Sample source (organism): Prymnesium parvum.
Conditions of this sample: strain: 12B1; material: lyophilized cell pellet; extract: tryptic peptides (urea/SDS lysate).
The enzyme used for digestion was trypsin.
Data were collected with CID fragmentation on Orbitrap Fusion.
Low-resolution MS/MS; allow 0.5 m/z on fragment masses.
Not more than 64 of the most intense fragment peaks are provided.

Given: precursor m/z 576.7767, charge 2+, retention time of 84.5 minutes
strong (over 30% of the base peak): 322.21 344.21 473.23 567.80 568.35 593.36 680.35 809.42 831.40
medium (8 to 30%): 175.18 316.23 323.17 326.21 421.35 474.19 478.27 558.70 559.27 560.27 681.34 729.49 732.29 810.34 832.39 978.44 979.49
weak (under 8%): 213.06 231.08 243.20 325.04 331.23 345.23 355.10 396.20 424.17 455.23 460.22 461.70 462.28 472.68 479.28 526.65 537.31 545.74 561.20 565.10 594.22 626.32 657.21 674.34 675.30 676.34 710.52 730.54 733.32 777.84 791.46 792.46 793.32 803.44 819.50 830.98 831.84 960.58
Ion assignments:
175.18,y1+ +R
322.21,y2+ +F
421.35,y3+ +V
478.27,y4+ +G
593.36,y5+ +D
680.35,y6+ +S
809.42,y7+ +E
231.08,b2+ +(+27.99)-TT
344.21,b3+ +L
473.23,b4+ +E
560.27,b5+ +S
675.30,b6+ +D
732.29,b7+ +G
831.40,b8+ +V
978.44,b9+ +F
460.22,y4-H2O+
791.46,y7-H2O+
213.06,b2-H2O+
326.21,b3-H2O+
455.23,b4-H2O+
657.21,b6-H2O+
316.23,a3+
803.44,a8+
567.80,p-H2O++
474.19,b4+ iso1
479.28,y4+ iso1
561.20,b5+ iso1
594.22,y5+ iso1
676.34,b6+ iso1
681.34,y6+ iso1
733.32,b7+ iso1
810.34,y7+ iso1
979.49,b9+ iso1
Match: (+27.99)-TTLESDGVFR
Match probability: 0.90
Formula: C49H77N13O19 | Precursor mass error: -6.1 ppm | Cleavages seen: 8 of 9 | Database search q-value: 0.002 | Protein: Photosystem II CP47 reaction center protein (psbB, Q2WEE6) | Protein's organism: Prymnesium parvum | Residues whose order the peaks leave open: T1-T2